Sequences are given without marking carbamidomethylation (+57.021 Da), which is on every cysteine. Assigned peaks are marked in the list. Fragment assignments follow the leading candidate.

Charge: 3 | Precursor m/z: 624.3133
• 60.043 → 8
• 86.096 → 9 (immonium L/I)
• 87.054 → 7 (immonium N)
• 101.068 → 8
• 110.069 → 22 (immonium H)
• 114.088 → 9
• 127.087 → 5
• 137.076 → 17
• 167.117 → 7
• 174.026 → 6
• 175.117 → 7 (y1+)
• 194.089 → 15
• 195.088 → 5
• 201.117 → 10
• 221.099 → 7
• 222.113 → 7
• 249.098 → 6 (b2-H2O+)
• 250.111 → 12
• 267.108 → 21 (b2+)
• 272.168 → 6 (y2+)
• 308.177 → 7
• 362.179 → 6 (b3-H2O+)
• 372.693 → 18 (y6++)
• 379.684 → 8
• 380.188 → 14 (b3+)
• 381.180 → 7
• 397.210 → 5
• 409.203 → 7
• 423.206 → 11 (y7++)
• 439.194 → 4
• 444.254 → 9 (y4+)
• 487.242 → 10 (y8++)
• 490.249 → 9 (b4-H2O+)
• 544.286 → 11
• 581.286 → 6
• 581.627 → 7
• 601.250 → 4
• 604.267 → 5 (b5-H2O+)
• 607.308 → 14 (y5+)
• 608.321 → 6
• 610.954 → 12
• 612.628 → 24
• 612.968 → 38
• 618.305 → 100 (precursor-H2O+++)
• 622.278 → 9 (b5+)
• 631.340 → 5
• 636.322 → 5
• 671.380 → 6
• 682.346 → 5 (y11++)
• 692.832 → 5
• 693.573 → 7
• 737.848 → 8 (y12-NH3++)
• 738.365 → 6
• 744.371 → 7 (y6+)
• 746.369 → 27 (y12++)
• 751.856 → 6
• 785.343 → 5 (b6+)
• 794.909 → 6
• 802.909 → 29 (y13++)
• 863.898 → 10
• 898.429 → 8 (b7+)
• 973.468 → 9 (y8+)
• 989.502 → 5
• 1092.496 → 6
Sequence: EHLQNYIQTHYTAPR
Chance of being right: 99%
Error: +3.1 ppm | Intensity explained: 54% | Backbone bonds with an ion: 12 of 14 | Observed mass: 1869.918 Da

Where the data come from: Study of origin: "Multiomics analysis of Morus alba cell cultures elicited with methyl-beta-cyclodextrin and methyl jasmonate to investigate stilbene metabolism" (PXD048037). Sample organism: Morus alba. Sample details: material: suspension culture cells; extract: total protein, phenol extraction, tryptic digest. Proteins were cut into peptides with trypsin. Note that the data were acquired on 6550 iFunnel Q-TOF LC/MS with CID fragmentation.